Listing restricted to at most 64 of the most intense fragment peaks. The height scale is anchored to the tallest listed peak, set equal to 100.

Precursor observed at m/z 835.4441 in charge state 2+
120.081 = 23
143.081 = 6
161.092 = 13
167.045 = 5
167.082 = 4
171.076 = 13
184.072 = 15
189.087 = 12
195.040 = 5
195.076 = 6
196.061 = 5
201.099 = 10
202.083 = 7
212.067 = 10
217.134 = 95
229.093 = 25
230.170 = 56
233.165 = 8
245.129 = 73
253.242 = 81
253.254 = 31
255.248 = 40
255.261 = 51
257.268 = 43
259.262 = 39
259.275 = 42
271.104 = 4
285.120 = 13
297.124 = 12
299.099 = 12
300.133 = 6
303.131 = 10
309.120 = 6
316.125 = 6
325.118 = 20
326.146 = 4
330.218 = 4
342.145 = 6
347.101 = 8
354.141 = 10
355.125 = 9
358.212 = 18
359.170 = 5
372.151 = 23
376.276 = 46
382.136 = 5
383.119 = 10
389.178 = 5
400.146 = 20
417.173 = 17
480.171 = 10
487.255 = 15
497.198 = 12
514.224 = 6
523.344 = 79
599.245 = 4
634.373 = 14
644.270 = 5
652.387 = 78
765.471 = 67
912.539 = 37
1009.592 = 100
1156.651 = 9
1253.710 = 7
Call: TSNNPFPFLEFK(tmt) [0.99]
Modified residues: a TMT 6/10/11-plex tag on K12 | Mass error: +1.3 ppm | Cleavages seen: 10 of 11 | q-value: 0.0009 | Precursor neutral mass: 1668.874 Da | Stretches of unproven order: T1-S2
Matched peaks: Imm-F 120.081, a2 161.092, b2-H2O 171.076, internal SN-H2O 184.072, b2 189.087, internal NN-CO 201.099, internal SN 202.083, internal PF-CO 217.134, internal NN 229.093, tag ion 230.170, internal PF 245.129, b3-H2O 285.120, b3 303.131, internal SNN 316.125, internal NNP 326.146, internal PFL 358.212, internal NPF 359.170, y1 376.276, a4 389.178, b4-NH3 400.146, b4 417.173, internal PFLE 487.255, b5-NH3 497.198, b5 514.224, y2 523.344, y3-H2O 634.373, b6-NH3 644.270, y3 652.387, y4 765.471, y5 912.539, y6 1009.592, y7 1156.651, y8 1253.710

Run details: Sampled organism(s): Mytilus galloprovincialis. Experimental condition: material: oocytes; multiplexed conditions: seawater control, DMSO 1.5 M, ethylene glycol 1.5 M, each cryoprotectant with flash freezing or monitored slow freezing; fraction: 6. The protein sample was treated with trypsin for digestion. What were the spectra measured on? LTQ Orbitrap Elite.